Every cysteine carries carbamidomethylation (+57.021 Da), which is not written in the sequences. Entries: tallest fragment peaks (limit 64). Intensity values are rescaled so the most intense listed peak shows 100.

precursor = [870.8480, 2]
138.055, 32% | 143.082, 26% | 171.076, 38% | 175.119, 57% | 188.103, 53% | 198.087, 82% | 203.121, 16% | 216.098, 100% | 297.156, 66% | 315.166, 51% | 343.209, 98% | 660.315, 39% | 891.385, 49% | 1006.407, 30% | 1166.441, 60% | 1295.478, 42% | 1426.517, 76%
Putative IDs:
1. NTVMECDACGMQ[+0.9840]PAR, probability 95%
Modifications: deamidation on Q12 | Formula: C66H109N21O26S4 | Monoisotopic mass: 1739.6735 Da | Error: +4.5 ppm | Intensity explained: 88% | Protein: Cartilage oligomeric matrix protein (COMP, F6U3D3)
Interpreted peaks: 216.098 b2, 343.209 y3, 198.087 b2-H2O, 1426.517 y12, 297.156 b3-H2O, 1166.441 y10, 175.119 y1, 188.103 a2, 315.166 b3, 891.385 y8, 1295.478 y11, 660.315 y6, 1006.407 y9

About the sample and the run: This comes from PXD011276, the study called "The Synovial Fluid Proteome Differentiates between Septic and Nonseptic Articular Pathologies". The sample was obtained from Equus caballus. Conditions of this sample: material: synovial fluid; health: osteochondrosis; extract: ProteoMiner low-abundance protein enrichment, on-bead tryptic digest. Protease for the digest: trypsin. The mass spectrometer was Q Exactive.